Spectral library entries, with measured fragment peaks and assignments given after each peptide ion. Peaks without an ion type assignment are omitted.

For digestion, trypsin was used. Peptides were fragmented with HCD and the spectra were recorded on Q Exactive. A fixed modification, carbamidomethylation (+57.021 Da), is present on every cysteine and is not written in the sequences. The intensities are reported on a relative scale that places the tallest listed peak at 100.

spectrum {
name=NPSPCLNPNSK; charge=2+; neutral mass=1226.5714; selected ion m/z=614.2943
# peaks
86.097;12 [imm(L/I)],87.056;8 [a1],129.102;26 [y1-H2O],130.087;6 [y1-NH3]
133.043;12 [imm(C(cam))],147.113;12 [y1],157.097;21 [int(PS-CO)],167.082;13 [int(PS-H2O)]
184.108;17 [a2],185.092;17 [int(PS)],195.077;68 [b2-NH3],212.103;100 [b2]
216.135;5 [y2-H2O],230.096;8 [int(PC-CO)],234.145;22 [y2],246.128;4 [int(CL-CO)]
258.091;21 [int(PC)],274.122;4 [int(CL)],282.109;25 [b3-NH3],299.135;21 [b3]
331.161;6 [y3-NH3],348.188;7 [y3],371.175;12 [int(PCL)],427.231;5 [y4-H2O]
428.215;13 [y4-NH3],445.241;75 [y4],465.230;46 [y8^2],485.218;24 [int(PCLN)]
541.271;7 [y5-H2O],542.257;9 [y5-NH3],559.284;35 [y5],672.368;29 [y6]
696.314;5 [int(PCLNPN)],783.347;4 [b7],815.378;5 [y7-NH3],832.398;25 [y7]
912.424;6 [y8-NH3],929.452;59 [y8],1016.482;9 [y9]
}
ID confidence: 0.99